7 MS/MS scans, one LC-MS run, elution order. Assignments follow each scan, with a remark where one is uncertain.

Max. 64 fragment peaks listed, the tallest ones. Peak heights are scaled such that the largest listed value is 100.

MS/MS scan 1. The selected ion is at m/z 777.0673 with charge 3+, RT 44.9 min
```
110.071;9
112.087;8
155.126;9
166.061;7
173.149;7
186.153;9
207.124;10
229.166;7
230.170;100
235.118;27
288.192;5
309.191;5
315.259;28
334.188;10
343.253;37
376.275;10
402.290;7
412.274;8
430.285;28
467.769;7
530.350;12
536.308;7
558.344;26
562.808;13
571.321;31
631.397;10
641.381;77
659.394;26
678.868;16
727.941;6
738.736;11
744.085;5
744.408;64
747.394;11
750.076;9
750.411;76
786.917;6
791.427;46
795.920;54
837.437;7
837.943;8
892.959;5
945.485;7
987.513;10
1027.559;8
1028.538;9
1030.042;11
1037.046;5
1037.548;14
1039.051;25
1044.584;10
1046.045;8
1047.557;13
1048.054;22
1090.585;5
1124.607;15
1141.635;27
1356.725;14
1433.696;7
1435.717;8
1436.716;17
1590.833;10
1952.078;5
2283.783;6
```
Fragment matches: 376.275: y1, 536.308: y2, 791.427: y5, 1044.584: y7, 1141.635: y8, 571.321: y8 2+, 1356.725: y10, 678.868: y10 2+, 747.394: y11 2+, 1590.833: y12, 795.920: y12 2+, 343.253: b1, 430.285: b2, 558.344: b3, 1027.559: y7-NH3, 1124.607: y8-NH3, 562.808: y8-NH3 2+, 786.917: y12-H2O 2+, 837.437: y13-H3PO4 2+, 412.274: b2-H2O, 641.381: b4-H3PO4, 1090.585: b8-H3PO4, 315.259: a1, 402.290: a2, 530.350: a3, 744.408: prec-H3PO4 3+, 207.124: int(PH-CO), 235.118: int(PH), 110.071: immonium H, 112.087: immonium R-NH3, 230.170: whole tag, 837.943: y13-H3PO4 2+ 13C
Likeliest peptide: [+229.1629]-LSQT[+79.9663]PHSQPPRPGTC[+57.0215]K[+229.1629] (0.99)
Modifications: a TMT 6/10/11-plex tag on the N-terminus, phosphorylation on T4, carbamidomethylation on C15 and a TMT 6/10/11-plex tag on K16
Theoretical neutral mass: 2328.1815 Da
Error: -0.6 ppm
Cleavages seen: 11 of 15
Source protein: Death domain-associated protein 6 (DAXX, Q9UER7)
Protein's organism: Homo sapiens

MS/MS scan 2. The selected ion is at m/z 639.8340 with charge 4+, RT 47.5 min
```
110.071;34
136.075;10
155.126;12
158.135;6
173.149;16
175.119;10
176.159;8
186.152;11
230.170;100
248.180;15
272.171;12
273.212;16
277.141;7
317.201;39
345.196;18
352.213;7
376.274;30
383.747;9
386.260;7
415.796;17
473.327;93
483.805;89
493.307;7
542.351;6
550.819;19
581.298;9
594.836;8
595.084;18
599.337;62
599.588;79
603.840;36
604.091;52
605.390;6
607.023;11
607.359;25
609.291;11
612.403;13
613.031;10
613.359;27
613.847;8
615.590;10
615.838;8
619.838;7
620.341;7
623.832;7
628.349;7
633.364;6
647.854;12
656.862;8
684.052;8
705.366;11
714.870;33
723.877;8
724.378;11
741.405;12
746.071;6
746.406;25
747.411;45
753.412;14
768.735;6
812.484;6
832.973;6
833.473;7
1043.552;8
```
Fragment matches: 376.274: y1, 473.327: y2, 383.747: y4 2+, 483.805: y6 2+, 345.196: b1, 612.403: y3-NH3, 647.854: y10-H3PO4 2+, 705.366: y11-H3PO4 2+, 628.349: b4-CH4SO, 317.201: a1, 623.832: prec-CH4SO 4+, 110.071: immonium H, 230.170: whole tag
Likeliest peptide: [+229.1629]-DM[+15.9949]SLK[+229.1629]DS[+79.9663]GSDLSHRPK[+229.1629] (0.50); [+229.1629]-DM[+15.9949]SLK[+229.1629]DSGS[+79.9663]DLSHRPK[+229.1629] (0.25); [+229.1629]-DM[+15.9949]S[+79.9663]LK[+229.1629]DSGSDLSHRPK[+229.1629] (0.05); something else (0.20)
These differ only in where the modification sits.
Source protein: Histone acetyltransferase KAT7 (KAT7, O95251)
Protein's organism: Homo sapiens

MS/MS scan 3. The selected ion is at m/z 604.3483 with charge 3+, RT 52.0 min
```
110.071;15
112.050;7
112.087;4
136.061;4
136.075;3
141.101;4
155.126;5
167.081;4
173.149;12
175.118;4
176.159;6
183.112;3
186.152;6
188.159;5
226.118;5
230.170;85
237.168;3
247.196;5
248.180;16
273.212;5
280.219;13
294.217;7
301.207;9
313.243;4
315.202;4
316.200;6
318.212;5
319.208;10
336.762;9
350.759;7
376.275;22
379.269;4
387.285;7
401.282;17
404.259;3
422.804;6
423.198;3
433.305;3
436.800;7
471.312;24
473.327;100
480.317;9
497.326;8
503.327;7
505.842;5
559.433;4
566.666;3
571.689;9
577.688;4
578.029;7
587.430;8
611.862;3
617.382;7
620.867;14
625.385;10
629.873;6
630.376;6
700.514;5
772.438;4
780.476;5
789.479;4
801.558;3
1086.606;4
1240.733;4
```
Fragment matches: 376.275: y1, 473.327: y2, 237.168: y2 2+, 772.438: y5, 587.430: b1, 294.217: b1 2+, 700.514: b2, 350.759: b2 2+, 801.558: b3, 401.282: b3 2+, 436.800: b4 2+, 471.312: b5-H3PO4 2+, 1240.733: b8-H3PO4, 620.867: b8-H3PO4 2+, 559.433: a1, 571.689: prec-H3PO4 3+, 230.170: whole tag
Likeliest peptide: [+229.1629]-K[+229.1629]LTAS[+79.9663]PSDPK[+229.1629] (0.99)
Modifications: a TMT 6/10/11-plex tag on the N-terminus, a TMT 6/10/11-plex tag on K1, phosphorylation on S5 and a TMT 6/10/11-plex tag on K10
Theoretical neutral mass: 1810.0210 Da
Error: +1.1 ppm
Cleavages seen: 7 of 9
Source protein: Putative Polycomb group protein ASXL2 (ASXL2, Q76L83)
Protein's organism: Homo sapiens

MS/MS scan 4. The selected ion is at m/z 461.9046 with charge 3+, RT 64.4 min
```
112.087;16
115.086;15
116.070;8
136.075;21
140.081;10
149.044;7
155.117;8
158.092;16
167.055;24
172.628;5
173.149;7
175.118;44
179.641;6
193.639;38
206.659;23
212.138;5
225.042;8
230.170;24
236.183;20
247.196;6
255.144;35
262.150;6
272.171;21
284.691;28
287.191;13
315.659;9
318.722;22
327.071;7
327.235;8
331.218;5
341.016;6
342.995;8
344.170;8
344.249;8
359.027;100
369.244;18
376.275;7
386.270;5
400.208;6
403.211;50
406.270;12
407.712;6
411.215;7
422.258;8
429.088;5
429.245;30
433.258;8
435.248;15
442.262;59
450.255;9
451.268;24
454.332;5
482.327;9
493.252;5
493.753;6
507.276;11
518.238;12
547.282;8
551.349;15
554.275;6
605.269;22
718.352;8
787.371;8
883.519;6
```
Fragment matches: 175.118: y1, 272.171: y2, 403.211: y3, 518.238: y4, 605.269: y5, 718.352: y6, 386.270: b1, 193.639: b1 2+, 158.092: y1-NH3, 255.144: y2-NH3, 787.371: y7-H3PO4, 482.327: b2-NH3, 284.691: b3-H3PO4 2+, 883.519: b6-H3PO4, 442.262: b6-H3PO4 2+, 429.245: prec-H3PO4 3+, 112.087: immonium R-NH3, 230.170: whole tag
Likeliest peptide: [+229.1629]-RIS[+79.9663]LSDMPR (0.99)
Modifications: a TMT 6/10/11-plex tag on the N-terminus and phosphorylation on S3
Theoretical neutral mass: 1382.6944 Da
Error: -1.8 ppm
Cleavages seen: 7 of 8
Source protein: MYND-type zinc finger-containing chromatin reader ZMYND8 (ZMYND8, Q9ULU4)
Protein's organism: Homo sapiens

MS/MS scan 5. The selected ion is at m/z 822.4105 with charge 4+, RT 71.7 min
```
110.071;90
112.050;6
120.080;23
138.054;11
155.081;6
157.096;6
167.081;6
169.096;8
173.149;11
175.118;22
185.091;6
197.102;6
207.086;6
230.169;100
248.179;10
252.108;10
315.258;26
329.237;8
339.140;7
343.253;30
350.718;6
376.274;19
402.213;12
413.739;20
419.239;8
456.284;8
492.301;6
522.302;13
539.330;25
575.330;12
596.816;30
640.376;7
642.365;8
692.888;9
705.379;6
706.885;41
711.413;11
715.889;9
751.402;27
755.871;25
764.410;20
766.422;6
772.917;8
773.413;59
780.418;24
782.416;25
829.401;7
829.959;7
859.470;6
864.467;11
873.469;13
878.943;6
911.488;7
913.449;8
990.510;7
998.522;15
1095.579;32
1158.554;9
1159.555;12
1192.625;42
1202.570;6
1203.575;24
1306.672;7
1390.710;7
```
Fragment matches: 175.118: y1, 539.330: y5, 640.376: y6, 711.413: y7, 911.488: y9, 998.522: y10, 1095.579: y11, 1192.625: y12, 596.816: y12 2+, 1306.672: y13, 329.237: b1, 350.718: b5 2+, 755.871: b13 2+, 829.401: b14 2+, 878.943: b15 2+, 522.302: y5-NH3, 413.739: b7-H3PO4 2+, 642.365: b12-H3PO4 2+, 706.885: b13-H3PO4 2+, 780.418: b14-H3PO4 2+, 829.959: b15-H3PO4 2+, 873.469: b16-H3PO4 2+, 913.449: b16-H2O 2+, 157.096: int(PS-CO), 167.081: int(PS-H2O), 185.091: int(PS), 252.108: int(HN), 339.140: int(SHN), 110.071: immonium H, 120.080: immonium F, 230.169: whole tag
Likeliest peptide: [+229.1629]-VSAGRGS[+79.9663]ISSGLEFVSHNPPSEAATPPVAR (0.70); [+229.1629]-VS[+79.9663]AGRGSISSGLEFVSHNPPSEAATPPVAR (0.15); something else (0.15)
These differ only in where the modification sits.
Source protein: Ataxin-2 (ATXN2, Q99700)
Protein's organism: Homo sapiens

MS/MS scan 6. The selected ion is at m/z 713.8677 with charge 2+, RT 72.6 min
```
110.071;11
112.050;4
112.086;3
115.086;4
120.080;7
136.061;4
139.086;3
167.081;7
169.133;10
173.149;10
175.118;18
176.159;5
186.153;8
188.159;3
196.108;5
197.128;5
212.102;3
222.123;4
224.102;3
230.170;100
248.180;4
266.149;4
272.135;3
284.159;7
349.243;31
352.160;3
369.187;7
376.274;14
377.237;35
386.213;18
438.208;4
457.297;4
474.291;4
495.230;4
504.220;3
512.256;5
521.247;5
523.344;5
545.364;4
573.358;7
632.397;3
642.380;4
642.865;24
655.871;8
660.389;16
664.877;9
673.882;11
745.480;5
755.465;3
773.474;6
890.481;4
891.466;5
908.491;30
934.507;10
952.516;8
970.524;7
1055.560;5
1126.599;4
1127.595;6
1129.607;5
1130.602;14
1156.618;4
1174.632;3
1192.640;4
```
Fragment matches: 175.118: y1, 386.213: y3, 377.237: b1, 474.291: b2, 573.358: b3, 660.389: b4, 773.474: b5, 272.135: y2-NH3, 369.187: y3-NH3, 952.516: y9-H3PO4, 642.380: b4-H2O, 755.465: b5-H2O, 349.243: a1, 545.364: a3, 632.397: a4, 745.480: a5, 664.877: prec-H3PO4 2+, 266.149: int(PVS-H2O), 284.159: int(PVS), 112.086: immonium R-NH3, 120.080: immonium F, 230.170: whole tag
Likeliest peptide: [+229.1629]-FPVSITS[+79.9663]PNR (0.90); [+229.1629]-FPVSIT[+79.9663]SPNR (0.10)
These differ only in where the modification sits.
Modifications: a TMT 6/10/11-plex tag on the N-terminus and phosphorylation on S7
Theoretical neutral mass: 1425.7220 Da
Error: -0.8 ppm
Cleavages seen: 7 of 9
Source protein: Putative Polycomb group protein ASXL2 (ASXL2, Q76L83)
Protein's organism: Homo sapiens

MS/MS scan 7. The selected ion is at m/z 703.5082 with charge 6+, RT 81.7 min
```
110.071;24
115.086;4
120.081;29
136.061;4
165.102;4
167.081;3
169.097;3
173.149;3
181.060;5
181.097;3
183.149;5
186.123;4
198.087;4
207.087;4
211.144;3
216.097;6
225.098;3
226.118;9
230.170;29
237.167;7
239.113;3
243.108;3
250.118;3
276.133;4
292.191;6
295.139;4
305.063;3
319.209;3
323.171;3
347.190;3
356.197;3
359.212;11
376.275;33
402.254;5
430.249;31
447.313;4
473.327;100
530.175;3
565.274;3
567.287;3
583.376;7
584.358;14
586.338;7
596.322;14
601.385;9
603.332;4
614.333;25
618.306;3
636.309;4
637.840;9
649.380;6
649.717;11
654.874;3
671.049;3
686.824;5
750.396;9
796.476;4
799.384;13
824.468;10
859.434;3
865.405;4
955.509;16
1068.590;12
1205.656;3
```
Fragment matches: 376.275: y1, 473.327: y2, 237.167: y2 2+, 601.385: y3, 359.212: b1, 430.249: b2, 614.333: b4, 824.468: b6, 955.509: b7, 1068.590: b8, 1205.656: b9, 603.332: b9 2+, 686.824: b10 2+, 799.384: b12 2+, 583.376: y3-H2O, 584.358: y3-NH3, 596.322: b4-H2O, 637.840: b10-H3PO4 2+, 750.396: b12-H3PO4 2+, 859.434: b14-H3PO4 2+, 402.254: a2, 586.338: a4, 796.476: a6, 169.097: int(AP), 183.149: int(PL-CO), 198.087: int(SQ-H2O), 211.144: int(PL), 216.097: int(SQ), 226.118: int(PQ), 239.113: int(TH), 243.108: int(QN), 276.133: int(QF), 305.063: int(HS[+79.9663]), 323.171: int(PPQ), 530.175: int(HS[+79.9663]PQ), 565.274: int(PPQQN), 567.287: int(PQQNV), 110.071: immonium H, 120.081: immonium F, 230.170: whole tag
Likeliest peptide: [+229.1629]-EAPSPLMIHS[+79.9663]PQMSQFQSLTHQS[+79.9663]PPQQNVQPK[+229.1629] (0.65); [+229.1629]-EAPSPLMIHS[+79.9663]PQMSQFQS[+79.9663]LTHQSPPQQNVQPK[+229.1629] (0.10); [+229.1629]-EAPSPLMIHS[+79.9663]PQMSQFQSLT[+79.9663]HQSPPQQNVQPK[+229.1629] (0.10); something else (0.15)
These differ only in where the modification sits.
Source protein: Bromodomain-containing protein 4 (BRD4, O60885)
Protein's organism: Homo sapiens

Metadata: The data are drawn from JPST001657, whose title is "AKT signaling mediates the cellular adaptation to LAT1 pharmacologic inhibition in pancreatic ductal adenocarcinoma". The analysed material came from Homo sapiens. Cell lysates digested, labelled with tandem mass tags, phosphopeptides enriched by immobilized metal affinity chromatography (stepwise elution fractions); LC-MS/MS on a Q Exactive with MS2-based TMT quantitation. The protein sample was treated with trypsin for digestion. Data acquired on Q Exactive.